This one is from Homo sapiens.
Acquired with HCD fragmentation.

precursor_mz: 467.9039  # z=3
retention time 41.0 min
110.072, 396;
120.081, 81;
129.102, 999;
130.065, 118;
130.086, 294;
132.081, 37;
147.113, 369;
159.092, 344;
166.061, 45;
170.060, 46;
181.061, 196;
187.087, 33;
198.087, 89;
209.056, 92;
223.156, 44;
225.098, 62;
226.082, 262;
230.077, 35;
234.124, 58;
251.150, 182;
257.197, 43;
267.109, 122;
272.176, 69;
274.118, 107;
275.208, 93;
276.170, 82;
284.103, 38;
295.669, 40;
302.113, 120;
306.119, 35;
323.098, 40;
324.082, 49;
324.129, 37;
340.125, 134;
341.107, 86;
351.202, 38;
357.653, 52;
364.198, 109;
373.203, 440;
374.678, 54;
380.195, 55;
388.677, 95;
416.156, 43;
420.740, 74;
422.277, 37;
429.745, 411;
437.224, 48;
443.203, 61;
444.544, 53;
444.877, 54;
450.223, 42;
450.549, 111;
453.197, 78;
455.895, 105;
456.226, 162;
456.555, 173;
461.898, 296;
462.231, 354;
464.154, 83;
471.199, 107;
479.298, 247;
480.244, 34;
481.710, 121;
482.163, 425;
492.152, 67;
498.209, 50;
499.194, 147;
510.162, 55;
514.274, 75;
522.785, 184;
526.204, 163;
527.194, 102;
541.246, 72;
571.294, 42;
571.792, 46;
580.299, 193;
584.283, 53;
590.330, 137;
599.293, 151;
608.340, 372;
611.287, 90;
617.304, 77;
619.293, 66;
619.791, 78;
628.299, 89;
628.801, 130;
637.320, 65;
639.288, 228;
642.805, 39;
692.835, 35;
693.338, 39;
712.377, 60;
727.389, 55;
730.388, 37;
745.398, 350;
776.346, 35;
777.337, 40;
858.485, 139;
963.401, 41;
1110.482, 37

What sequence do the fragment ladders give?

Precursor at m/z 467.9039 and 3+, hence neutral mass 1400.690 Da.

y ladder as read from the C-terminus, with water plus a proton (19.018) as the base:
y1 147.113: +128.095 = K
y2 275.208: +128.095 = K
y3 422.277: +147.069 = F
y4 479.298: +57.021 = G
y5 608.340: +129.042 = E
y6 745.398: +137.058 = H
y7 858.485: +113.087 = L/I
Taking the last y ion from MH+ leaves 543.21 = an unassigned stretch

What the steps support is {543.21}LHEGFKK; they leave the rest open. I and L are not distinguished.

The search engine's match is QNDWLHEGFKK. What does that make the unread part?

QNDW accounts for the 543.21 gap (calc. 543.208).
Peptide mass: 1400.684 Da (calculated).

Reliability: very high
Matched peaks: 147.11 [y1], 275.21 [y2], 422.28 [y3], 479.30 [y4], 608.34 [y5], 745.40 [y6], 373.20 [y6^2], 858.49 [y7], 429.75 [y7^2], 522.79 [y8^2], 580.30 [y9^2], 637.32 [y10^2], 628.30 [b10^2], 129.10 [y1-H2O], 130.09 [y1-NH3], 257.20 [y2-H2O], 590.33 [y5-H2O], 295.67 [y5-H2O^2], 727.39 [y6-H2O], 364.20 [y6-H2O^2], 420.74 [y7-H2O^2], 514.27 [y8-NH3^2], 571.29 [y9-H2O^2], 628.80 [y10-NH3^2], 225.10 [b2-H2O], 226.08 [b2-NH3], 340.13 [b3-H2O], 341.11 [b3-NH3], 526.20 [b4-H2O], 527.19 [b4-NH3], 639.29 [b5-H2O], 776.35 [b6-H2O], 777.34 [b6-NH3], 388.68 [b6-H2O^2], 453.20 [b7-H2O^2], 963.40 [b8-NH3], 481.71 [b8-H2O^2], 619.29 [b10-H2O^2], 461.90 [precursor-H2O^3], 223.16 [LH-CO internal], 230.08 [ND internal], 251.15 [LH internal], 267.11 [HE internal], 274.12 [DW-CO internal], 276.17 [FK internal], 302.11 [DW internal], 306.12 [HEG-H2O internal], 324.13 [HEG internal], 380.20 [LHE internal], 416.16 [NDW internal], 462.23 [EGFK internal], 471.20 [HEGF internal], 110.07 [imm. H], 120.08 [imm. F], 159.09 [imm. W], 571.79 [y9-H2O^2 iso1], 619.79 [b10-H2O^2 iso1]